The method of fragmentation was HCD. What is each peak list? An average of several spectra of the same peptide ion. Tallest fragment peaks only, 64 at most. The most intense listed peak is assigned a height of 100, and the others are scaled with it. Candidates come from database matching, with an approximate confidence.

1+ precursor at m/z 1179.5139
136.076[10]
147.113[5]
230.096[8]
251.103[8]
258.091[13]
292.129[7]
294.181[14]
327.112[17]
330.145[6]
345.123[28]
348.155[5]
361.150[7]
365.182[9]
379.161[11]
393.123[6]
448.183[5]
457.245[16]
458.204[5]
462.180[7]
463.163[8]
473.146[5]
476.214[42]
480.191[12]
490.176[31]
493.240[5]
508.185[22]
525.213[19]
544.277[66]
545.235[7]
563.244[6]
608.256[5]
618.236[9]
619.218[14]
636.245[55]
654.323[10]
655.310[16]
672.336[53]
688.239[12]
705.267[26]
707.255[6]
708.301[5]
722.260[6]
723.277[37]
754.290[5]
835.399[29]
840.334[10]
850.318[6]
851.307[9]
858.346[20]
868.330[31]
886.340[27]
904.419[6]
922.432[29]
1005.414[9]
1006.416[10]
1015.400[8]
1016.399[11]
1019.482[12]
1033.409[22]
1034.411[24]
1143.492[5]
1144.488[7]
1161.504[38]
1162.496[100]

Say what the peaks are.
imm Y	136.08
y1+	147.11
a2+	230.10
int(SY)	251.10
b2+	258.09
int(YQ)	292.13
y2+	294.18
int(PSY-H2O)	330.15
b3+	345.12
int(PSY)	348.16
int(SYQ-H2O)	361.15
int(SYQ)	379.16
y3+	457.25
int(PSYQ)	476.21
a4+	480.19
b4-H2O+	490.18
b4+	508.19
y4+	544.28
int(PSYQS)	563.24
a5+	608.26
b5-H2O+	618.24
b5-NH3+	619.22
b5+	636.25
y5-H2O+	654.32
y5-NH3+	655.31
y5+	672.34
b6-H2O+	705.27
b6+	723.28
y6+	835.40
a7+	858.35
b7-H2O+	868.33
b7+	886.34
y7-H2O+	904.42
y7+	922.43
a8+	1005.41
a8+ 13C	1006.42
b8-H2O+	1015.40
y8+	1019.48
b8+	1033.41
b8+ 13C	1034.41
precursor-H2O+	1161.50
precursor-NH3+	1162.50

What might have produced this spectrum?
C[+57.0215]PSYQSYFK, secure